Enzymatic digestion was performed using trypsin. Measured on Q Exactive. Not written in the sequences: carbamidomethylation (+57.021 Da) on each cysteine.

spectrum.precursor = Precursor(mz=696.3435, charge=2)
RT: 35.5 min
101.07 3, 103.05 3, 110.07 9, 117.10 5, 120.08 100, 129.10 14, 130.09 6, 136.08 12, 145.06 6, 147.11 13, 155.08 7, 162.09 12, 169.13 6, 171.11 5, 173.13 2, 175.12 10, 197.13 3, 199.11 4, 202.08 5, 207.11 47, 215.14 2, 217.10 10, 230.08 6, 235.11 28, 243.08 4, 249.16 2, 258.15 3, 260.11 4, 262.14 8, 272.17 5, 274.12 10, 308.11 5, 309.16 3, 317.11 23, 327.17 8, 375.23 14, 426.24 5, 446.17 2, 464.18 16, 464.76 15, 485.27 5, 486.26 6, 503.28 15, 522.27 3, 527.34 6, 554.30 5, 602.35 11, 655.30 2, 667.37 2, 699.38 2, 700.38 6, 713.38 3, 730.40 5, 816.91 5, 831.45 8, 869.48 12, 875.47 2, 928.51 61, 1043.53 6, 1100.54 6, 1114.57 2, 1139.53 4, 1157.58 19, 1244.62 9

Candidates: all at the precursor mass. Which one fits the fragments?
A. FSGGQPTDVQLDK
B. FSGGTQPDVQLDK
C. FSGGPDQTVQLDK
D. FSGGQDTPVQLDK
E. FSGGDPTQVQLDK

E: FSGGDPTQVQLDK.

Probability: 99%
Matched peaks: y(1) at 147.11, y(2) at 262.14, y(3) at 375.23, y(4) at 503.28, y(5) at 602.35, y(6) at 730.40, y(7) at 831.45, y(8) at 928.51, y(8)^2+ at 464.76, y(9) at 1043.53, y(9)^2+ at 522.27, y(10) at 1100.54, y(11) at 1157.58, y(12) at 1244.62, b(2) at 235.11, b(5) at 464.18, y(1)-H2O at 129.10, y(1)-NH3 at 130.09, y(4)-H2O at 485.27, y(4)-NH3 at 486.26, y(6)-NH3 at 713.38, b(2)-H2O at 217.10, b(3)-H2O at 274.12, b(5)-H2O at 446.17, a(2) at 207.11, int. SG at 145.06, int. PT-CO at 171.11, int. PT at 199.11, int. SGG at 202.08, int. GGD at 230.08, int. PTQ-H2O at 309.16, int. SGGD at 317.11, int. PTQ at 327.17, int. PTQV at 426.24, int. PTQVQ at 554.30, int. PTQVQL at 667.37, imm Q at 101.07, imm F at 120.08